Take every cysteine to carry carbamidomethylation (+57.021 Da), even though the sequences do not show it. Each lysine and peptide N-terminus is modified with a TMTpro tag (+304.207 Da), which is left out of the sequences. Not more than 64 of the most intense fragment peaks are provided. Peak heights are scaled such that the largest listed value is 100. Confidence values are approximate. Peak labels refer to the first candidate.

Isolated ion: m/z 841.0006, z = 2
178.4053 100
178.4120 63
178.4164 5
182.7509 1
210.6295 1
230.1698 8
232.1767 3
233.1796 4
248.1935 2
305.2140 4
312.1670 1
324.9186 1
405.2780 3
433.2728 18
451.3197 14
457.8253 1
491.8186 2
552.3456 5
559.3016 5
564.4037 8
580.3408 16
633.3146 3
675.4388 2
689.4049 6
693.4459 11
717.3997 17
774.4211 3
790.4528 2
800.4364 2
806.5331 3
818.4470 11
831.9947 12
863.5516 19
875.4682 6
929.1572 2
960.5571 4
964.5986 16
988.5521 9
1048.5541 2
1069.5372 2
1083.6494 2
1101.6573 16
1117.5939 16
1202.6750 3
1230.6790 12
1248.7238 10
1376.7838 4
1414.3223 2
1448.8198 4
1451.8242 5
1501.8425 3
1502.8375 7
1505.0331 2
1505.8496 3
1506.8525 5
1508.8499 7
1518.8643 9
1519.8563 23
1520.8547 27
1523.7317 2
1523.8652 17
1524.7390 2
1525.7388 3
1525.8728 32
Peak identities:
y(1) +K: 451.3197
y(2) +I: 564.4037
y(3) +E: 693.4459
y(4) +I: 806.5331
y(5) +G: 863.5516
y(6) +T: 964.5986
y(7) +H: 1101.6573
y(8) +F: 1248.7238
b(1) +Q: 433.2728
b(2) +F: 580.3408
b(3) +H: 717.3997
b(4) +T: 818.4470
b(5) +G: 875.4682
b(6) +I: 988.5521
b(7) +E: 1117.5939
b(7)^2+: 559.3016
b(8) +I: 1230.6790
y(3)-18: 675.4388
y(7)-18: 1083.6494
b(4)-18: 800.4364
a(1): 405.2780
a(2): 552.3456
a(3): 689.4049
a(4): 790.4528
a(6): 960.5571
prec-18^2+: 831.9947
intact tag: 305.2140
Ranked matches:
* QFHTGIEIK | 99%
Mods: only the fixed ones
Formula: C65[13C]14H127N15[15N]4O20
Theoretical neutral mass: 1679.9856 Da
Error: +0.6 ppm
Stretches of unproven order: none

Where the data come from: Biological source: Homo sapiens. Experimental condition: strain: HCT116; material: cell lysate; extract: soluble fraction after 48-58 °C heat gradient; multiplexed treatments: water control, O-acetyl-ADP-ribose, ADP-ribose, nicotinamide, NAD, AMP (1 mM each). Enzyme: trypsin. For these measurements the instrument was Orbitrap Fusion Lumos and fragmentation was done by HCD.